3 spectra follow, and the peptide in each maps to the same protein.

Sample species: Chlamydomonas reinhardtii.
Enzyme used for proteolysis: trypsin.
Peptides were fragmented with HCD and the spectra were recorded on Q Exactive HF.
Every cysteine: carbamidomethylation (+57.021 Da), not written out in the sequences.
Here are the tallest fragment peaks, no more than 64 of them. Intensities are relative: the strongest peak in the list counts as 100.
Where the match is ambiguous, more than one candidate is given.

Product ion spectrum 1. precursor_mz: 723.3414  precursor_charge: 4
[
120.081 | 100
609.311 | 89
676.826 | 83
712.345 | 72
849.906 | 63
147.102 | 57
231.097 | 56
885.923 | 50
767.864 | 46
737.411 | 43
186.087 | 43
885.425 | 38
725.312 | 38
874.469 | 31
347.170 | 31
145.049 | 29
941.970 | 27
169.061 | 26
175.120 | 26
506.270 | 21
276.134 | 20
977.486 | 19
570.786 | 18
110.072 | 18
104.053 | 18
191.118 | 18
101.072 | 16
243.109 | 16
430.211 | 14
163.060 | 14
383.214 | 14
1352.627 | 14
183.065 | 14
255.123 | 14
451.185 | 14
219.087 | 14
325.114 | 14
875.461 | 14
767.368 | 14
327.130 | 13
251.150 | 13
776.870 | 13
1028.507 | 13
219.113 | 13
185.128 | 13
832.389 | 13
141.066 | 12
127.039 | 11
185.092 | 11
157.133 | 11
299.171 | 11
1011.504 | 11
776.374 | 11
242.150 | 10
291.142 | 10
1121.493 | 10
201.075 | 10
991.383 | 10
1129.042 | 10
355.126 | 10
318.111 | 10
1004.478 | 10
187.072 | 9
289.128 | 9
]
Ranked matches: {"ANGEMMTTTALAFQAPDEHHKPEHAR": 0.99}
Fragment ions: 101.07 -> immonium Q, 104.05 -> immonium M, 110.07 -> immonium H, 120.08 -> immonium F, 157.13 -> int AL-28, 169.06 -> b2-17, 175.12 -> y1, 185.13 -> int AL, 186.09 -> b2, 187.07 -> int GE, 191.12 -> int AF-28, 219.11 -> int AF, 243.11 -> b3, 276.13 -> int FQ, 318.11 -> int GEM, 347.17 -> int AFQ, 355.13 -> b4-17, 383.21 -> y3, 506.27 -> y8^2+, 570.79 -> y9^2+, 609.31 -> y5, 676.83 -> y11^2+, 712.35 -> y12^2+, 737.41 -> y6, 767.37 -> y13-18^2+, 767.86 -> y13-17^2+, 776.37 -> y13^2+, 776.87 -> y13^2+ 13C, 849.91 -> y14^2+, 874.47 -> y7, 885.43 -> y15^2+, 885.92 -> y15^2+ 13C, 941.97 -> y16^2+, 977.49 -> y17^2+, 991.38 -> b10-17, 1121.49 -> b11, 1352.63 -> y11

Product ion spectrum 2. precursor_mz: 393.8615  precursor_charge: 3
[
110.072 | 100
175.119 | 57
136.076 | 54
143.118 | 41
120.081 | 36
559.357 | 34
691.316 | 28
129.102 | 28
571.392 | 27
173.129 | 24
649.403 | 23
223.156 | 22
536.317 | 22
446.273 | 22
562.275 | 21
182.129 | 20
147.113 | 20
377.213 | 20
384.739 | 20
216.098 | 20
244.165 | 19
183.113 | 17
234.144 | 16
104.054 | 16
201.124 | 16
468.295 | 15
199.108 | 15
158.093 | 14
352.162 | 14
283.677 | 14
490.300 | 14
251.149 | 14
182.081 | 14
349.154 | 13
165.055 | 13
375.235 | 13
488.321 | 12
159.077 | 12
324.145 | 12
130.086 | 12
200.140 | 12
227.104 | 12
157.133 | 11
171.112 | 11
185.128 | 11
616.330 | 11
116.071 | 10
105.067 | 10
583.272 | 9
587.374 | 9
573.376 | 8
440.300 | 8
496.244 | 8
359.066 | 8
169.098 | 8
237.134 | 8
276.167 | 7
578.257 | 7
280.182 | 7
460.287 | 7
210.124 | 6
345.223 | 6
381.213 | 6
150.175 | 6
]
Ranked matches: {"KGFYTSDFSK": 0.99}
Fragment ions: 120.08 -> immonium F, 129.10 -> y1-18, 130.09 -> y1-17, 136.08 -> immonium Y, 147.11 -> y1, 158.09 -> b3-18^2+, 169.10 -> b2-17, 234.14 -> y2, 381.21 -> y3, 496.24 -> y4, 583.27 -> y5

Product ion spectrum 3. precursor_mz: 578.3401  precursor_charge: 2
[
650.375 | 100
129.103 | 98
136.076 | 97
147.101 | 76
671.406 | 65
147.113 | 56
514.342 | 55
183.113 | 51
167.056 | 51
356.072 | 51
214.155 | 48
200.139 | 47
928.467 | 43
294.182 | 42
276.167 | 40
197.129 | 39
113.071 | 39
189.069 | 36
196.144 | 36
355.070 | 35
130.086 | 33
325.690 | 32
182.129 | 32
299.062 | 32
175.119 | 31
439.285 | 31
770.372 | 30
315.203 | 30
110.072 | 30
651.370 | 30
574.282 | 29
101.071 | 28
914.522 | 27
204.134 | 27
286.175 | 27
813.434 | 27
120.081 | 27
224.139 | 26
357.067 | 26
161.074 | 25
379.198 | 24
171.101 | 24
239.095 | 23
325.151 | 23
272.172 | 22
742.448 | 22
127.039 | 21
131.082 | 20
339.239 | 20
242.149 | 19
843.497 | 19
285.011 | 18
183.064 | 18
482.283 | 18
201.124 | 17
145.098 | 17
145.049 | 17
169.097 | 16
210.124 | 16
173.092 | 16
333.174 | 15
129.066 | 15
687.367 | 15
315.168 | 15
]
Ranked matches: {"QLATAPLKEGK": 0.99}
Fragment ions: 101.07 -> a1, 129.10 -> y1-18, 130.09 -> y1-17, 147.11 -> y1, 204.13 -> y2, 214.16 -> a2, 224.14 -> b2-18, 242.15 -> b2, 315.17 -> y3-18, 333.17 -> y3, 671.41 -> y6, 742.45 -> y7, 843.50 -> y8, 914.52 -> y9
Likely co-fragmented peptide: QVDYPAHVAR (2+, m/z 578.30): 175.12 -> y1, 482.28 -> y4, 650.38 -> y6, 813.43 -> y7, 928.47 -> y8

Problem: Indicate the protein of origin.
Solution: Uncharacterized protein (CHLRE_10g424250v5, A8ICC1).

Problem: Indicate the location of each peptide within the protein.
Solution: QLATAPLKEGK (51-61), KGFYTSDFSK (95-104), ANGEMMTTTALAFQAPDEHHKPEHAR (191-216).

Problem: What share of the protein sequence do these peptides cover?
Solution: They cover 47 of 242 residues (19%).